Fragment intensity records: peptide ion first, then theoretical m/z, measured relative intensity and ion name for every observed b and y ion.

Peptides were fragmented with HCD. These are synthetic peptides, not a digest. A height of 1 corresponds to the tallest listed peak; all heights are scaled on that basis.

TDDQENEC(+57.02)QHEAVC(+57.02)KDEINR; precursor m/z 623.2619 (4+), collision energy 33
175.119,"0.28" (y1)
217.082,"1.00" (b2)
332.109,"0.38" (b3)
387.709,"0.14" (y6^2)
402.246,"0.19" (y3)
460.167,"0.10" (b4)
467.724,"0.33" (y7^2)
517.258,"0.18" (y8^2)
531.289,"0.37" (y4)
552.777,"0.20" (y9^2)
553.584,"0.25" (y13^3)
596.598,"0.14" (y14^3)
617.298,"0.43" (y10^2)
634.612,"0.73" (y15^3)
646.315,"0.70" (y5)
677.627,"0.51" (y16^3)
685.828,"0.39" (y11^2)
720.313,"0.29" (y17^3)
749.857,"0.17" (y12^2)
758.655,"0.51" (y18^3)
774.410,"0.32" (y6)
796.997,"0.21" (y19^3)
829.872,"0.44" (y13^2)
894.394,"0.33" (y14^2)
934.441,"0.37" (y7)
951.415,"0.52" (y15^2)
1015.936,"0.35" (y16^2)

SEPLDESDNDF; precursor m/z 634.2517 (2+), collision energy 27
166.086,"1.00" (y1)
217.082,"0.42" (b2)
281.113,"0.34" (y2)
314.135,"0.24" (b3)
427.219,"0.19" (b4)
542.246,"0.21" (b5)
597.215,"0.19" (y5)
671.288,"0.45" (b6)
758.320,"0.15" (b7)
1051.422,"0.28" (y9)
1102.417,"0.24" (b10)

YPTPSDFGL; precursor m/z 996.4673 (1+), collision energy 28
189.123,"0.01" (y2)
261.123,"0.09" (b2)
336.192,"0.02" (y3)
362.171,"0.10" (b3)
451.219,"0.02" (y4)
459.224,"0.01" (b4)
538.251,"0.02" (y5)
546.256,"0.05" (b5)
635.304,"1.00" (y6)
661.283,"0.23" (b6)
736.351,"0.13" (y7)
808.351,"0.12" (b7)
833.404,"0.15" (y8)
865.373,"0.05" (b8)

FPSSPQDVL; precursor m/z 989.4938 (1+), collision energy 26
245.128,"0.06" (b2)
419.193,"0.10" (b4)
516.245,"0.02" (b5)
571.309,"1.00" (y5)
644.304,"0.15" (b6)
658.341,"0.17" (y6)
759.331,"0.41" (b7)
842.425,"0.16" (y8)
858.399,"0.58" (b8)